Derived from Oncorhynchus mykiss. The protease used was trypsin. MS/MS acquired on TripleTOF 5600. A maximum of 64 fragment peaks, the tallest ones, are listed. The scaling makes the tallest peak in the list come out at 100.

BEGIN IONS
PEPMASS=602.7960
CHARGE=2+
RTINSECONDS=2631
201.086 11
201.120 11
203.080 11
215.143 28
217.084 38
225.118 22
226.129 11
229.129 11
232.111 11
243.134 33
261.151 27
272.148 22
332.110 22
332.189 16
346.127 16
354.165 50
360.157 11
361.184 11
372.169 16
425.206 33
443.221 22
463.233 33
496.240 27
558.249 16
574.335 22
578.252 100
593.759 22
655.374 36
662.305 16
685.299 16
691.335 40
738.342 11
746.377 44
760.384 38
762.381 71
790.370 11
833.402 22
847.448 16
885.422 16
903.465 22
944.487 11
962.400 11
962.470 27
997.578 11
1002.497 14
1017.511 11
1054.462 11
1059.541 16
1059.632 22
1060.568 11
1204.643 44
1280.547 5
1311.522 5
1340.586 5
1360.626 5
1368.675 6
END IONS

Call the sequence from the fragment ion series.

A neutral mass of 1203.577 Da follows from the precursor at m/z 602.7960 with charge 2+.

y-ion series, C-terminus onward, starting at 19.018 (water plus a proton):
y2 261.151: +242.133 = a mass that would fit E + L/I, or K + N
y3 332.189: +71.038 = A
y4 463.233: +131.044 = M
y5 578.252: +115.019 = D
y6 691.335: +113.083 = L/I
y7 762.381: +71.046 = A
y8 833.402: +71.021 = A
Remaining mass between the last y ion and MH+: 371.18 = unidentified residues

b ladder, read from the N-terminal end, beginning with a proton (1.007):
b2 243.134: +242.127 = a mass that would fit E + L/I, or K + N
b3 372.169: +129.035 = E
b4 443.221: +71.052 = A

The steps fix {242.127}EAALDMA{242.133}, where a mass stands for residues that they leave open. I and L are not distinguished.

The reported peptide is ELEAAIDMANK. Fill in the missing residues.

The gap of 242.127 is EL, calculated 242.127.
The gap of 242.133 is NK, calculated 242.138.
Its calculated mass is 1203.581 Da, and the precursor gives 1203.577.

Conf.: 99%
Explained peaks:
201.086,EA internal
215.143,a2
225.118,b2-18
243.134,b2
261.151,y2
332.189,y3
354.165,b3-18
360.157,IDM internal
372.169,b3
425.206,b4-18
443.221,b4
463.233,y4
496.240,b5-18
578.252,y5
691.335,y6
762.381,y7
833.402,y8
962.470,y9